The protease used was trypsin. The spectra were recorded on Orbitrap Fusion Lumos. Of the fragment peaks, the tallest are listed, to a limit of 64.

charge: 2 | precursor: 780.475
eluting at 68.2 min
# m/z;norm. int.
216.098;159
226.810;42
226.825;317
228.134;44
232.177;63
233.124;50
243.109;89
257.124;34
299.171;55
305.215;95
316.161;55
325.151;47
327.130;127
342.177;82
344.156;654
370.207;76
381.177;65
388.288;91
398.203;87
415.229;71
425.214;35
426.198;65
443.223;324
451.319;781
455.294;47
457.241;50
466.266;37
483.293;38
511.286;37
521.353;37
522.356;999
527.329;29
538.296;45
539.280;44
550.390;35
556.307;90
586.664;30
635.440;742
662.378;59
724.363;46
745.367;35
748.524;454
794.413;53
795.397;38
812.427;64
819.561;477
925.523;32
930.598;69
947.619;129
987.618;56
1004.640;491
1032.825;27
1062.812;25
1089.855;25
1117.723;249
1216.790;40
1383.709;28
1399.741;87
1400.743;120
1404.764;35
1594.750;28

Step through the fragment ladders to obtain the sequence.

With m/z 780.475 and charge 2+, the precursor has a neutral mass of 1558.935 Da.

y series, read from the C-terminus, starting from water plus a proton (19.018):
y1 451.319: +432.301 = K(+304.21)
y2 522.356: +71.037 = A
y3 635.440: +113.084 = L/I
y4 748.524: +113.084 = L/I
y5 819.561: +71.037 = A
y6 947.619: +128.058 = Q
y7 1004.640: +57.021 = G
y8 1117.723: +113.083 = L/I
y9 1216.790: +99.067 = V
Intact peptide (MH+) less the final y ion: 343.15 = a stretch that the mass alone does not identify

Here is the b series, read from the N-terminus and starting from a proton (1.007):
b2 216.098: +215.091 = maybe N + T, or Q + S; order not shown
b3 344.156: +128.058 = Q
b4 443.223: +99.067 = V
b5 556.307: +113.084 = L/I
b(n) 812.427: +256.120 = possibly Q + Q

From these steps alone: <215.091>QVLGQALLAK[TMTpro]. Read L as L or I.

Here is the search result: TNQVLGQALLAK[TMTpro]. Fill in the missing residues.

TN accounts for the 215.091 gap (calc. 215.091).
Its calculated mass is 1558.937 Da, and the precursor gives 1558.935.

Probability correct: 99%
Marked peaks:
ion	m/z
y2	522.36
y1	451.32
y3	635.44
b3	344.16
y7	1004.64
y5	819.56
y4	748.52
b4	443.22
y8	1117.72
b2	216.10
y6	947.62
b3-NH3	327.13
whole tag	305.22
b5	556.31
internal NQ	243.11
internal NQV	342.18
internal LGQA	370.21
a4	415.23
y6-NH3	930.60
b4-NH3	426.20
b8	812.43
y7-NH3	987.62
internal LGQ	299.17
a3	316.16
b8-H2O	794.41
b7-NH3	724.36
b5-H2O	538.30
b5-NH3	539.28
internal QV	228.13
y9	1216.79
b8-NH3	795.40
b4-H2O	425.21
internal GQA	257.12